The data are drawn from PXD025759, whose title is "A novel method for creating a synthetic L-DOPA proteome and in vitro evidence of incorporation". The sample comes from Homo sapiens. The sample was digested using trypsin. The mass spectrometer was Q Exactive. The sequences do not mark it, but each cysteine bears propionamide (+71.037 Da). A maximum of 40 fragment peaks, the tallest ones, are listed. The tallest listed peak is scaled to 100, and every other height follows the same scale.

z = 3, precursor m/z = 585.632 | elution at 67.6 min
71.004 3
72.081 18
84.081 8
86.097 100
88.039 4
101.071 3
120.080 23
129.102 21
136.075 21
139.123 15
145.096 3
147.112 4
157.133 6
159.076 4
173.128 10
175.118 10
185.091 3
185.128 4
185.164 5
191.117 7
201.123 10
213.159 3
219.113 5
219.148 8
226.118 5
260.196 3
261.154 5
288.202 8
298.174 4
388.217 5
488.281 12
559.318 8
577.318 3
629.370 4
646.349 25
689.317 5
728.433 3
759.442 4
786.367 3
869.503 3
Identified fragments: 175.118: y1 +R; 288.202: y2 +L; 488.281: y4 +AE; 559.318: y5 +A; 646.349: y6 +S; 219.148: a2; 159.076: SA internal; 173.128: IS-CO internal; 201.123: IS internal; 72.081: Imm-V; 84.081: Imm-K-NH3; 86.097: Imm-L/I; 88.039: Imm-D; 120.080: Imm-F; 136.075: Imm-Y
Sequence: VFDKDGNGYISAAELR
Conf.: strong
Mods: none; Elemental formula: C77H119N21O26; Calculated mass: 1753.8635 Da; Matched intensity: 68%; Bonds covered: 5 of 15